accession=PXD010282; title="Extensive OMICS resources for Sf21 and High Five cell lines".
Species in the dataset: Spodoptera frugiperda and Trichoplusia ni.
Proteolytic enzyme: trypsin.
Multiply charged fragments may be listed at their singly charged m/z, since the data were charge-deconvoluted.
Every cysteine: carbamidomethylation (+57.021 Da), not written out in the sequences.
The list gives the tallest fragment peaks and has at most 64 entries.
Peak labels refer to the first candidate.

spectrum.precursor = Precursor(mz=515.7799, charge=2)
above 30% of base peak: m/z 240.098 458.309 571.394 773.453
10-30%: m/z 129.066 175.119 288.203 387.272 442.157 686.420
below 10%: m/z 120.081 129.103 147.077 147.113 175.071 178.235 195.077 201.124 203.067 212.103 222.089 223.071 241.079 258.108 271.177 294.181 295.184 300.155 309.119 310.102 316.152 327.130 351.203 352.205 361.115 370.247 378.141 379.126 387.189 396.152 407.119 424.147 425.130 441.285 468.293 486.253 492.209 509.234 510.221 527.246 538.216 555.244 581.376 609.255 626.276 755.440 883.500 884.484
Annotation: 175.119 y1 +R | 288.203 y2 +L | 387.272 y3 +V | 458.309 y4 +A | 571.394 y5 +I | 686.420 y6 +D | 773.453 y7 +S | 258.108 b2 +EQ | 271.177 y2-NH3 | 370.247 y3-NH3 | 441.285 y4-NH3 | 755.440 y7-H2O | 883.500 y8-H2O | 884.484 y8-NH3 | 240.098 b2-H2O | 327.130 b3-H2O | 442.157 b4-H2O | 555.244 b5-H2O | 626.276 b6-H2O | 175.071 internal SD-CO | 203.067 internal SD | 300.155 internal DIA | 316.152 internal SDI | 387.189 internal SDIA
Top candidate: EQSDIAVLR
Estimated confidence: very high, 99%
Modified residues: none
Calculated mass: 1029.5455 Da
Explained intensity: 79%
Bond coverage: 7 of 8